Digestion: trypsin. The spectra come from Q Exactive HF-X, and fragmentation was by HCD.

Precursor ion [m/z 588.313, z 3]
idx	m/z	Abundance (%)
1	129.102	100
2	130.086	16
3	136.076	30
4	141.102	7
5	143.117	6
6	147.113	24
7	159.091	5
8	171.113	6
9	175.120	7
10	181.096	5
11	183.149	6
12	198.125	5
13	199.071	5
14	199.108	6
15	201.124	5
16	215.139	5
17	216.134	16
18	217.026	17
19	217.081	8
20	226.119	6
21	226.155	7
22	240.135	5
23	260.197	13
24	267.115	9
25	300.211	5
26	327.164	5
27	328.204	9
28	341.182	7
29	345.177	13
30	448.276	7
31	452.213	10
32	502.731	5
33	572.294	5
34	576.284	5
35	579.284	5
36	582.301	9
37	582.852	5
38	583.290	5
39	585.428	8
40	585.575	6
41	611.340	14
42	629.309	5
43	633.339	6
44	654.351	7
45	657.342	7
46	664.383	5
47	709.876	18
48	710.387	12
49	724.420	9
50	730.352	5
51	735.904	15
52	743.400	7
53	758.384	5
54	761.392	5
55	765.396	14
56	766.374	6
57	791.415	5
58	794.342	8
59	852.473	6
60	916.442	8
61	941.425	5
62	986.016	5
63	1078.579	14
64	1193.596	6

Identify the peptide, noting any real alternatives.
SKEPKDPEQLYSTLK, 99%

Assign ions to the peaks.
  129.10 y1-H2O
  130.09 y1-NH3
  136.08 immonium Y
  147.11 y1
  198.13 b2-H2O
  199.11 b2-NH3
  216.13 b2
  260.20 y2
  327.16 b3-H2O
  341.18 internal PKD
  345.18 b3
  448.28 y4
  582.30 precursor-H2O^3
  611.34 y5
  709.88 y12^2
  724.42 y6
  765.40 y13-H2O^2
  852.47 y7
  1078.58 y9
  1193.60 y10

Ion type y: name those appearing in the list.
y1, y2, y4, y5, y6, y7, y9, y10 and y12.